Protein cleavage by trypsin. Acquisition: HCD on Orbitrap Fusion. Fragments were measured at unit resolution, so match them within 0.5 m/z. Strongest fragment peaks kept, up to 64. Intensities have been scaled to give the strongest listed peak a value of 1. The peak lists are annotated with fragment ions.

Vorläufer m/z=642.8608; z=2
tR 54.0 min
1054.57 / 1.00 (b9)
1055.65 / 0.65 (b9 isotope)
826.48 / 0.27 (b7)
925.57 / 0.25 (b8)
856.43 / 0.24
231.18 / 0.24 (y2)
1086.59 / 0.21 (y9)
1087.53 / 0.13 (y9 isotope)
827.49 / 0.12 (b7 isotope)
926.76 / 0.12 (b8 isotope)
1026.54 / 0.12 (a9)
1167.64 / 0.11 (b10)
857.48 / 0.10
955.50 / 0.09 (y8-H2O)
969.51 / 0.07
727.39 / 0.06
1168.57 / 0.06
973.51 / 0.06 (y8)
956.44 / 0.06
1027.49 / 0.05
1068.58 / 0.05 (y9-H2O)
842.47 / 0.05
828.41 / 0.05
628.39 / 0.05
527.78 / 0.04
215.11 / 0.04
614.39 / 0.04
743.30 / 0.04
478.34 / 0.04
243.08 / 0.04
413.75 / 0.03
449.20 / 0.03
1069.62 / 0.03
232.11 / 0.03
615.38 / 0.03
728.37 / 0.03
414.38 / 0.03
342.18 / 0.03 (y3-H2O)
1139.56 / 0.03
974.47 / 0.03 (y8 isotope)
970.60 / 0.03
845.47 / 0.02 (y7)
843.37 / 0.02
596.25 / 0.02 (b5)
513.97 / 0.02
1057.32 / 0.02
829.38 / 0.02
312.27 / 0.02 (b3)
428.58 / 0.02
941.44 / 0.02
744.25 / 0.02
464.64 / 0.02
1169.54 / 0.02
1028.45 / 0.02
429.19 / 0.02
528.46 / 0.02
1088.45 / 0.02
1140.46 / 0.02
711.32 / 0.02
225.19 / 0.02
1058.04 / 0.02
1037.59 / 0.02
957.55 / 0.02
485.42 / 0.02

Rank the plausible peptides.
VVLQRDDVELV (secure)

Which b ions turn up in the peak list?
b3, b5, b7, b8, b9 and b10.